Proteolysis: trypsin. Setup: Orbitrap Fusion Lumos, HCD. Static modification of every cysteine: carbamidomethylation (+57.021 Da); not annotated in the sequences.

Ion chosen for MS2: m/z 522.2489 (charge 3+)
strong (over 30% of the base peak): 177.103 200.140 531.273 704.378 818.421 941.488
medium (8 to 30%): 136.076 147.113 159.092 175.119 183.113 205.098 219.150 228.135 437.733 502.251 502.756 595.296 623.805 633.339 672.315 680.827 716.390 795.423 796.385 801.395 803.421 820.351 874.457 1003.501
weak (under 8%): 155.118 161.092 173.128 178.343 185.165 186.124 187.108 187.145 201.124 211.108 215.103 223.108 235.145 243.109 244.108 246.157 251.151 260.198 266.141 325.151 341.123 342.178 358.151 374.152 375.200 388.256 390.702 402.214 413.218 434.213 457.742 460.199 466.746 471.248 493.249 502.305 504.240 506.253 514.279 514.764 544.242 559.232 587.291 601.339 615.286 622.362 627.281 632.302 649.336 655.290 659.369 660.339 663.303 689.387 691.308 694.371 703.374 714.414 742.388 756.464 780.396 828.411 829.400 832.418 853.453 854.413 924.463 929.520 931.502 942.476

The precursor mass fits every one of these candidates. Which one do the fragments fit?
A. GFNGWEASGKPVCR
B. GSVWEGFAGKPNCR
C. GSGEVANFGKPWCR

Answer: A

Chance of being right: 99%
Fragment assignments:
177.103	a2
531.273	y4
680.827	y12++
672.315	y12-NH3++
623.805	y11++
874.457	y8
803.421	y7
1003.501	y9
437.733	y8++
205.098	b2
159.092	Imm-W
716.390	y6
502.756	y9++ isotope
502.251	y9++
595.296	y10++
175.119	y1
493.249	y9-H2O++
358.151	b4-H2O
402.214	y7++
615.286	y11-NH3++
659.369	y5
266.141	y4++